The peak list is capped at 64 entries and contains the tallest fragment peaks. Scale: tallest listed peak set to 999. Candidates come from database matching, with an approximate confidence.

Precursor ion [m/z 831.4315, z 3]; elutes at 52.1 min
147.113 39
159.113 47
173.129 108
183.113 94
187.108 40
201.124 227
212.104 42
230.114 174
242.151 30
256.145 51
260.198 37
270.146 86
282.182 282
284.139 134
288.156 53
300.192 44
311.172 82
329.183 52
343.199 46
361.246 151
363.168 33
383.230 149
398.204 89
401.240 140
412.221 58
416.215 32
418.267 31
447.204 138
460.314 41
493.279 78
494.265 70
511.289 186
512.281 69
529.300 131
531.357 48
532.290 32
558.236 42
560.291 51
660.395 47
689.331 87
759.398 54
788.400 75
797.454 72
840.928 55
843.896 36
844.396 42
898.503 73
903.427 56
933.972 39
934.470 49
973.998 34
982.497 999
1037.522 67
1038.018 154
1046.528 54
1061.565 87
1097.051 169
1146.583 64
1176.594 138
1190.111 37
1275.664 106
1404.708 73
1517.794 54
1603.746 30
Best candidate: LSVTQPWYLEVDYTHEAVTIK
ID confidence: 0.99
Competing matches: nothing close
Mods: none
Precursor error: +3.7 ppm
Cleavages seen: 20 of 20
Source protein: Immunoglobulin superfamily member 6 (IGSF6, O95976)
Residues: 30-50
Fragment matches: 147.113 [y(1)]; 159.113 [SV-CO internal]; 173.129 [a(2)]; 183.113 [b(2)-H2O]; 187.108 [SV internal]; 201.124 [b(2)]; 212.104 [TQ-H2O internal]; 230.114 [TQ internal]; 256.145 [PW-CO internal]; 260.198 [y(2)]; 270.146 [SVT-H2O internal]; 282.182 [b(3)-H2O]; 284.139 [PW internal]; 288.156 [SVT internal]; 300.192 [b(3)]; 311.172 [VTQ-H2O internal]; 329.183 [VTQ internal]; 361.246 [y(3)]; 383.230 [b(4)-H2O]; 401.240 [b(4)]; 416.215 [SVTQ internal]; 447.204 [PWY internal]; 460.314 [y(4)]; 511.289 [b(5)-H2O]; 529.300 [b(5)]; 531.357 [y(5)]; 560.291 [PWYL internal]; 660.395 [y(6)]; 689.331 [PWYLE internal]; 759.398 [y(13)^2+]; 788.400 [PWYLEV internal]; 797.454 [y(7)]; 840.928 [y(14)^2+]; 898.503 [y(8)]; 933.972 [y(15)^2+]; 934.470 [y(15)^2+ isotope]; 982.497 [y(16)^2+]; 1037.522 [y(17)-H2O^2+]; 1038.018 [y(17)-NH3^2+]; 1046.528 [y(17)^2+]; 1061.565 [y(9)]; 1097.051 [y(18)^2+]; 1146.583 [y(19)^2+]; 1176.594 [y(10)]; 1190.111 [y(20)^2+]; 1275.664 [y(11)]; 1404.708 [y(12)]; 1517.794 [y(13)]

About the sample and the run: The origin of the sample is Homo sapiens. The fragments were produced by HCD.